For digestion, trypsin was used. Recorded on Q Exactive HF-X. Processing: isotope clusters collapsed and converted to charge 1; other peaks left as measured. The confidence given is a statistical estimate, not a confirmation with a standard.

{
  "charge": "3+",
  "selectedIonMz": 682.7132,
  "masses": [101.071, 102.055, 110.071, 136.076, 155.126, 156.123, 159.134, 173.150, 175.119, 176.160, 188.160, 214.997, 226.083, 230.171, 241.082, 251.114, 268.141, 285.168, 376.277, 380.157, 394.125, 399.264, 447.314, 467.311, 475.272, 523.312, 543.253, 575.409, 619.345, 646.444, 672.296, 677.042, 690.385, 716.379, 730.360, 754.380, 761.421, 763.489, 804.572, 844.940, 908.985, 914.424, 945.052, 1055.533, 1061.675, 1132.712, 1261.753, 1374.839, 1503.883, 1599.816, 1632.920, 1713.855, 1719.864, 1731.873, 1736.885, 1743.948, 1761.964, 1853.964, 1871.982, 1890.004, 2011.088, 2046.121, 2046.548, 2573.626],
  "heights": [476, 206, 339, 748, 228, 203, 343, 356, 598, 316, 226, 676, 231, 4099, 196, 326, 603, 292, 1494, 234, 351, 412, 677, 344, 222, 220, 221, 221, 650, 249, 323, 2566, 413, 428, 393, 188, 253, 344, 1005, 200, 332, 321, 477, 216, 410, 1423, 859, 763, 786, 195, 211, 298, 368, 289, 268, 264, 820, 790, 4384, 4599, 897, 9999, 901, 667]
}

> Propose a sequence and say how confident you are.
QREEEIEAQEK[+229.1629]AK[+229.1629], very high

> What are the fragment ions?
101.071 [a1+]; 102.055 [Imm-E]; 230.171 [tag ion]; 268.141 [b2-NH3+]; 285.168 [b2+]; 376.277 [y1+]; 447.314 [y2+]; 467.311 [y4++]; 543.253 [b4+]; 672.296 [b5+]; 677.042 [precursor-NH3+++]; 804.572 [y3+]; 914.424 [b7+]; 1061.675 [y5+]; 1132.712 [y6+]; 1261.753 [y7+]; 1374.839 [y8+]; 1503.883 [y9+]; 1599.816 [b11+]; 1632.920 [y10+]; 1743.948 [y11-H2O+]; 1761.964 [y11+]; 2046.121 [precursor+]

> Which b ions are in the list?
b2, b4, b5, b7 and b11.

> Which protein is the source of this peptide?
DnaJ homolog subfamily C member 8 (DNAJC8, O75937), residues 191 to 203.